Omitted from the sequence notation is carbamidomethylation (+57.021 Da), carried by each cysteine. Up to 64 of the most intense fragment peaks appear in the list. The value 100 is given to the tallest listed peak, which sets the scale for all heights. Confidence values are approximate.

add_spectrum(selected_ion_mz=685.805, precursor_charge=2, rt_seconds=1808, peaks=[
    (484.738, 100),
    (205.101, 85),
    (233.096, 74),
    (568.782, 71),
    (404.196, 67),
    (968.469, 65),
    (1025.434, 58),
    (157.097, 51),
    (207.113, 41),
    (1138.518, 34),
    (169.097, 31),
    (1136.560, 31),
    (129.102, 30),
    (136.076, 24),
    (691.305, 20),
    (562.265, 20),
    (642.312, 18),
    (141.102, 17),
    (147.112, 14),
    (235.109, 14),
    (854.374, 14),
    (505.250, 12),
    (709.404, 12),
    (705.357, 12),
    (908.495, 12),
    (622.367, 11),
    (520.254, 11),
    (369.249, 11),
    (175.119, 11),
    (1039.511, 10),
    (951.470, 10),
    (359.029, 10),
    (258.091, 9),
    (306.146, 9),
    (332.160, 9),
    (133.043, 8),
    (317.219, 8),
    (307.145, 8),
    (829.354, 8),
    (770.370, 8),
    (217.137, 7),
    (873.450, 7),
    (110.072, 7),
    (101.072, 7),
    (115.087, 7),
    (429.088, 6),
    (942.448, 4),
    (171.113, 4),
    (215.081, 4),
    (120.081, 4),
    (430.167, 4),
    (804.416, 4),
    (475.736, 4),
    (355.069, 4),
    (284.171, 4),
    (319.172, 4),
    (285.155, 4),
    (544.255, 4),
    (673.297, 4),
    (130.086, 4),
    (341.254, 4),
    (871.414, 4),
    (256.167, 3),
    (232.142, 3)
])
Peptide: TMIGNYEGTPCK - 0.99
Calculated mass: 1369.6006 Da | Share of listed intensity explained: 40% | Backbone bonds with an ion: 8 of 11 | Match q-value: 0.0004
Fragment annotation: y1 +K 147.112; y2 +C 307.145; y3 +P 404.196; y5 +GT 562.265; y6 +E 691.305; y7 +Y 854.374; y9 +GN 1025.434; y10 +I 1138.518; b2 +TM 233.096; y1-H2O 129.102; y1-NH3 130.086; y5-H2O 544.255; y6-H2O 673.297; b2-H2O 215.081; a2 205.101; internal-IGN 285.155; immonium C(cam) 133.043; immonium Y 136.076

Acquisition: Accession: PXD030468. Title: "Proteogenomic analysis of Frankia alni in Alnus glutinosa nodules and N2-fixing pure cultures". Sample conditions: organism: Frankia alni; strain: ACN14a. The peptides come from proteins digested with trypsin. Mass spectrometer used: Q Exactive HF.